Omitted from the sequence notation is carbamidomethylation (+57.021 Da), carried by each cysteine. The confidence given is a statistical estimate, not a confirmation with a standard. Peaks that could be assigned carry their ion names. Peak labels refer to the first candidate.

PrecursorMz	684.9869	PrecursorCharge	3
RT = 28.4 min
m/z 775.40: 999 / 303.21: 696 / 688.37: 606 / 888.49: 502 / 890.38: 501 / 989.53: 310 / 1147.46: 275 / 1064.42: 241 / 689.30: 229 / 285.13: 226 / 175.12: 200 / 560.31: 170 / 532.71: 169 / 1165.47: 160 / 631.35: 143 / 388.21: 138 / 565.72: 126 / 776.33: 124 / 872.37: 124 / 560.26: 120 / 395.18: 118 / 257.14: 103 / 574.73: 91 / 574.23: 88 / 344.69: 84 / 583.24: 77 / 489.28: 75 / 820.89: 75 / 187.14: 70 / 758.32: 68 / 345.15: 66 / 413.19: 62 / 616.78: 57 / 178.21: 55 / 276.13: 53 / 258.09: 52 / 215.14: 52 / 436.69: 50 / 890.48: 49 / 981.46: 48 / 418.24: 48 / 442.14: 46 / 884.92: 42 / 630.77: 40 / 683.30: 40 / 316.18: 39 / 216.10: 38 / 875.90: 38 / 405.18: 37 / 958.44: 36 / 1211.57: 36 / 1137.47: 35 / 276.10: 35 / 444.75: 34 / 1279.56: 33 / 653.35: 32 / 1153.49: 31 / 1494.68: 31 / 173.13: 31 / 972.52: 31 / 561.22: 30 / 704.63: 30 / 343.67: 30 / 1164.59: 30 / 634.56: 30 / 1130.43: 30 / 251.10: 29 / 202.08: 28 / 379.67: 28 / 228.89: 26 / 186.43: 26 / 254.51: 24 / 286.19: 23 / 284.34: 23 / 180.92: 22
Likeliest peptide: not identified
Observed mass: 2051.939 Da

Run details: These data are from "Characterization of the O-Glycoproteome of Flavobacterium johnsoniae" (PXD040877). Material from Flavobacterium johnsoniae UW101 was analysed. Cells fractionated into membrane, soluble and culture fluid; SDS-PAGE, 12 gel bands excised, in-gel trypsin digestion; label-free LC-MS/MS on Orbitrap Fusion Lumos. Recorded for this sample: strain: UW101; extract: SDS-PAGE gel bands, trypsin digest. Protein cleavage by trypsin. Instrument of acquisition: Orbitrap Fusion Lumos.